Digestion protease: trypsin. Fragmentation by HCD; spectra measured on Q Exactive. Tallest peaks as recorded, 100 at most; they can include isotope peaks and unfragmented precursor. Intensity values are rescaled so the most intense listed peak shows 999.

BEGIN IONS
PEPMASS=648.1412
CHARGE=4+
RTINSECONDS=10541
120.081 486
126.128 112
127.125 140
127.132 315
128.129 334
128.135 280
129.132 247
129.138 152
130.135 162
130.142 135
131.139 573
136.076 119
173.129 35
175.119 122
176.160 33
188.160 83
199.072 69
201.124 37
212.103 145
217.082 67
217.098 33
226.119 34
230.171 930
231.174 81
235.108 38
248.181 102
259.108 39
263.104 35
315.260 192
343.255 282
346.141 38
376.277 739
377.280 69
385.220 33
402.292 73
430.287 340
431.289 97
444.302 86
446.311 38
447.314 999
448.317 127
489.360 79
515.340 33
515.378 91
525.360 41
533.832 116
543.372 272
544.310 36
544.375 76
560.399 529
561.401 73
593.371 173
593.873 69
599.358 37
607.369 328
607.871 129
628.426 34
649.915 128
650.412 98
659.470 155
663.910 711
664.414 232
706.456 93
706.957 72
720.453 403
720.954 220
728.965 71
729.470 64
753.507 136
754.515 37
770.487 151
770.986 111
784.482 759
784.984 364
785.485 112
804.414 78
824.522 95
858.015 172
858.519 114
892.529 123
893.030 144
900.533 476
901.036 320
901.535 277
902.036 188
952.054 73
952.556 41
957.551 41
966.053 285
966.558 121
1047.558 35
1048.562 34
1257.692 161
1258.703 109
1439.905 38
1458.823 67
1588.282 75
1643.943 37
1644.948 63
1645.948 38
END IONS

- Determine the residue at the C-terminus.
  It is lysine (K).

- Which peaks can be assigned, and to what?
  y1+	376.28
y2+	447.31
y3+	560.40
y4+	659.47
b1+	343.26
b2+	444.30
b3+	515.34
b4+	628.43
b8++	533.83
b9++	607.37
b10++	663.91
b11+	1439.91
b11++	720.45
b12++	784.48
b13++	858.02
b15++	966.05
y2-NH3+	430.29
y3-NH3+	543.37
b6-NH3+	824.52
b14-H2O++	892.53
a1+	315.26
internal SE-H2O	199.07
internal SE	217.08
internal FS-H2O	217.10
internal PQ	226.12
internal FS	235.11
internal PQFLL	599.36
immonium F	120.08
cleaved tag	230.17
reporter	126.13
reporter	127.13
reporter	127.13
reporter	128.13
reporter	128.14
reporter	129.13
reporter	129.14
reporter	130.14
reporter	130.14
reporter	131.14
cleaved tag M+1	231.17
y1+ M+1	377.28
y2-NH3+ M+1	431.29
y2+ M+1	448.32
y3-NH3+ M+1	544.38
y3+ M+1	561.40
b9++ M+1	607.87
b10++ M+1	664.41
b11++ M+1	720.95
b12++ M+1	784.98
b12++ M+2	785.49
b13++ M+1	858.52
b14-H2O++ M+1	893.03
b15++ M+1	966.56

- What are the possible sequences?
  [+229.1629]-LTALGRPQFLLQFSEVLAK[+229.1629] 99%

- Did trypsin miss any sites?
  No missed cleavages.